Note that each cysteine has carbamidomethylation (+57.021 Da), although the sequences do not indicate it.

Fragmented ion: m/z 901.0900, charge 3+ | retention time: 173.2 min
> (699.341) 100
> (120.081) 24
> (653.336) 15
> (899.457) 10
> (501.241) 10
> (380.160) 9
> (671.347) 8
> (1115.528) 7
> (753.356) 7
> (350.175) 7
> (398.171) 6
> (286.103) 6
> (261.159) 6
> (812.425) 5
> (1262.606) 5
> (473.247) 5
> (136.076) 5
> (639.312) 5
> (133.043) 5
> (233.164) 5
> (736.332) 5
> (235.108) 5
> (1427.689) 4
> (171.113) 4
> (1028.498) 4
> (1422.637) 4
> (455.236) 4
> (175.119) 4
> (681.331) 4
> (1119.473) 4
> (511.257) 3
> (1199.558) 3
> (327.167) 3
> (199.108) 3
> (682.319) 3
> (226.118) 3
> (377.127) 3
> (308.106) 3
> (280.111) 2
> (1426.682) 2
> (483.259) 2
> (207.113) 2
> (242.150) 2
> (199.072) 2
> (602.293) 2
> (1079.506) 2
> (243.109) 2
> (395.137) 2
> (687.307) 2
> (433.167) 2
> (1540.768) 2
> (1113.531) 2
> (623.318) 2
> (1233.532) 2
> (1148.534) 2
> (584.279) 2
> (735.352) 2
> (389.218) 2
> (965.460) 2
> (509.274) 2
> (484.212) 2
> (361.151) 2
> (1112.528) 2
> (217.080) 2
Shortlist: {"YSFLQNPQTSLCFSESIPTPS[Formyl]NR": 0.55, "YSFLQNPQTSLCFSESIPT[Formyl]PSNR": 0.30}
Annotation, taking the likeliest candidate:
> (699.341) 100 "y6+"
> (120.081) 24 "immonium F"
> (653.336) 15 "?"
> (899.457) 10 "y8+"
> (501.241) 10 "y4+"
> (380.160) 9 "b3-H2O+"
> (671.347) 8 "?"
> (1115.528) 7 "y10+"
> (753.356) 7 "b6+"
> (350.175) 7 "y6++"
> (398.171) 6 "b3+"
> (286.103) 6 "?"
> (261.159) 6 "internal-FL"
> (812.425) 5 "y7+"
> (1262.606) 5 "y11+"
> (473.247) 5 "?"
> (136.076) 5 "immonium Y"
> (639.312) 5 "b5+"
> (133.043) 5 "immonium C(cam)"
> (233.164) 5 "internal-FL-CO"
> (736.332) 5 "b6-NH3+"
> (235.108) 5 "internal-SF"
> (1427.689) 4 "?"
> (171.113) 4 "internal-PT-CO"
> (1028.498) 4 "y9+"
> (1422.637) 4 "y12+"
> (455.236) 4 "?"
> (175.119) 4 "y1+"
> (681.331) 4 "y6-H2O+"
> (1119.473) 4 "?"
> (511.257) 3 "b4+"
> (1199.558) 3 "?"
> (327.167) 3 "internal-PQT"
> (199.108) 3 "internal-PT"
> (682.319) 3 "y6-NH3+"
> (226.118) 3 "internal-PQ"
> (377.127) 3 "internal-CFS-H2O"
> (308.106) 3 "internal-CF"
> (280.111) 2 "internal-CF-CO"
> (1426.682) 2 "?"
> (483.259) 2 "a4+"
> (207.113) 2 "internal-SF-CO"
> (242.150) 2 "internal-LQ"
> (199.072) 2 "internal-SE-H2O"
> (602.293) 2 "y5+"
> (1079.506) 2 "b9+"
> (243.109) 2 "internal-QN"
> (395.137) 2 "internal-CFS"
> (687.307) 2 "?"
> (433.167) 2 "?"
> (1540.768) 2 "?"
> (1113.531) 2 "?"
> (623.318) 2 "?"
> (1233.532) 2 "?"
> (1148.534) 2 "b10-H2O+"
> (584.279) 2 "y5-H2O+"
> (735.352) 2 "b6-H2O+"
> (389.218) 2 "internal-FLQ"
> (965.460) 2 "?"
> (509.274) 2 "?"
> (484.212) 2 "y4-NH3+"
> (361.151) 2 "internal-SLC"
> (1112.528) 2 "?"
> (217.080) 2 "internal-SE"

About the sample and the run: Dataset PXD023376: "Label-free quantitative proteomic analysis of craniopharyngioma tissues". Sample organism: Homo sapiens. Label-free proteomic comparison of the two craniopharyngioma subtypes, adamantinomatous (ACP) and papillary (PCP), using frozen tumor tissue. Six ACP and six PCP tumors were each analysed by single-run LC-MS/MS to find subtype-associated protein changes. Frozen tumor tissue digested with trypsin; label-free nanoLC-MS/MS on Ultimate 3000 RSLC with EASY-Spray C18 50 cm column coupled to Q Exactive Plus, data-dependent top-15 HCD acquisition. Enzyme used for proteolysis: trypsin. Recorded with HCD fragmentation (instrument: Q Exactive Plus).